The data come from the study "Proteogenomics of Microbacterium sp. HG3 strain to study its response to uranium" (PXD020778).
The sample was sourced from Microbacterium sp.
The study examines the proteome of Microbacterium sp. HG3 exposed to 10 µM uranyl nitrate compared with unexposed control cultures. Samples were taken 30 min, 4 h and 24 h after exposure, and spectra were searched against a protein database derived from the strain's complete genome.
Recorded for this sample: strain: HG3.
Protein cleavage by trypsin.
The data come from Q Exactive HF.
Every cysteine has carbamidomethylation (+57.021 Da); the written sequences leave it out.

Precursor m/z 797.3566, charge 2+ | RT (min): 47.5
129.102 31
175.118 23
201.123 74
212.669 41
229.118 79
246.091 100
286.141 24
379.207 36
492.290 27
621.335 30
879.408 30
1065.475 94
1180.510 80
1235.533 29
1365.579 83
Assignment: VEGQDGEEEELGFR
P(correct): 99%
Elemental formula: C66H100N18O28
Calculated mass: 1592.6954 Da
Matched intensity: 74%
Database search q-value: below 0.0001
Observed mass: 1592.699 Da
Stretches of unproven order: V1-E2, G6-E7, G12-F13
Peak assignments: {"y1": 175.12, "a2": 201.12, "b2": 229.12, "b3": 286.14, "y3": 379.21, "y4": 492.29, "y5": 621.34, "y7": 879.41, "y9": 1065.48, "y10": 1180.51, "y12": 1365.58}